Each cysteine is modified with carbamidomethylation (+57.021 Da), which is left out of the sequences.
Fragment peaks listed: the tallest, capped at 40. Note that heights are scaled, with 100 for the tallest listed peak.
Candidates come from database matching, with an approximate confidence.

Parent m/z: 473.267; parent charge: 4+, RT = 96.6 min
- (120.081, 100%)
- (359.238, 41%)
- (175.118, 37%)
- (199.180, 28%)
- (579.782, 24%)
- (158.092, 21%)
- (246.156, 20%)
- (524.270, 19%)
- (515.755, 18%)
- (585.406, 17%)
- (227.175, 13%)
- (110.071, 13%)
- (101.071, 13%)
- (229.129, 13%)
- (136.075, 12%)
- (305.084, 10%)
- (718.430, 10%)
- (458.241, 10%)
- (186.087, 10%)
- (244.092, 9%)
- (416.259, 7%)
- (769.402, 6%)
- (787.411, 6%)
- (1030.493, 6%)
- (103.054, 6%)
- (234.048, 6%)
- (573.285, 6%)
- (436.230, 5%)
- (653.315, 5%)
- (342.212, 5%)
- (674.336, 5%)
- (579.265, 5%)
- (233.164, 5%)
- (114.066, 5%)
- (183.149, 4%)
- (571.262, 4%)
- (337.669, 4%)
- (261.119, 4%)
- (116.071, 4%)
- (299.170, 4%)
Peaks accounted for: 120.081 (F immonium), 359.238 (y3+), 175.118 (y1+), 199.180 (internal LL-CO), 579.782 (b10++), 158.092 (a2+), 246.156 (y2+), 515.755 (b9++), 585.406 (y5+), 227.175 (internal LL), 110.071 (H immonium), 101.071 (Q immonium), 229.129 (y2-NH3+), 458.241 (b8++), 186.087 (b2+), 244.092 (internal QD), 769.402 (b7-H2O+), 787.411 (b7+), 1030.493 (b9+), 573.285 (b5+), 436.230 (b4+), 653.315 (b11++), 342.212 (y3-NH3+), 674.336 (b6+), 571.262 (b10-NH3++), 337.669 (b6++), 299.170 (b3+)
ID: NALHHTIQDQFLLLAR
Confidence: high, 99%

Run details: Digested with trypsin. The instrument in this experiment was Q Exactive; ions were fragmented by HCD.